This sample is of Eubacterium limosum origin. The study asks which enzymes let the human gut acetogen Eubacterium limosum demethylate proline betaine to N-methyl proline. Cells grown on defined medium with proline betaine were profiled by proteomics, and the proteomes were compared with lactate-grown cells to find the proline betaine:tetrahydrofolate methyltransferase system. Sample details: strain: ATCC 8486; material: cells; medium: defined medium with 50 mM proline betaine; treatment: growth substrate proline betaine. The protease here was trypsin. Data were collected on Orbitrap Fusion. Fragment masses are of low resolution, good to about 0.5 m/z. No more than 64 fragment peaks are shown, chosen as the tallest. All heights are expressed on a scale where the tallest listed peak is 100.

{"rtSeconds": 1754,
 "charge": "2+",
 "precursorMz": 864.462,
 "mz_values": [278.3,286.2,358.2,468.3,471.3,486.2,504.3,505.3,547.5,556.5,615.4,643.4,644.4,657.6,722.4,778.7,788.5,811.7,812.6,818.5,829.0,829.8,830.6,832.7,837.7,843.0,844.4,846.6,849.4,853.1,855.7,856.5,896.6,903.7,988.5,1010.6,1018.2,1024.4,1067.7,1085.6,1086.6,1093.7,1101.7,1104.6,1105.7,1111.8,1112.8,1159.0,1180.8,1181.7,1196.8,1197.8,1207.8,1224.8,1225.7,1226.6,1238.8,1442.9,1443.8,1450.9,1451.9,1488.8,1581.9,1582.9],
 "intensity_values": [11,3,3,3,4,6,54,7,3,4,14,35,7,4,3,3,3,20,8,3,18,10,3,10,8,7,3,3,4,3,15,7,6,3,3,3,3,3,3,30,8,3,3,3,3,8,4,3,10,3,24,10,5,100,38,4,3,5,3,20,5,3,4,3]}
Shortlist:
* REPFIPGVNTIPEMK (confidence 99%)
PTMs: none
Chemical formula: C78H126N20O22S
Calculated monoisotopic mass: 1726.9076 Da
Matched intensity: 71%
Backbone bonds with an ion: 9 of 14
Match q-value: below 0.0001
Neutral mass: 1726.909 Da
Order not fixed by the main ion series: R1-E2, P3-I5, G7-V8, P12-E13
What each peak is: 278.3 y2 | 504.3 y4 | 832.7 y7 | 988.5 y9 | 1085.6 y10 | 1442.9 y13 | 286.2 b2 | 643.4 b5 | 896.6 b8 | 1010.6 b9 | 1111.8 b10 | 1224.8 b11 | 1450.9 b13 | 1581.9 b14 | 1067.7 y10-H2O | 1180.8 y11-H2O | 1093.7 b10-H2O | 1207.8 b11-NH3 | 615.4 a5 | 1196.8 a11 | 855.7 prec-H2O 2+ | 505.3 y4 M+1 | 644.4 b5 M+1 | 1086.6 y10 M+1 | 1112.8 b10 M+1 | 1225.7 b11 M+1 | 1443.8 y13 M+1 | 1451.9 b13 M+1 | 1582.9 b14 M+1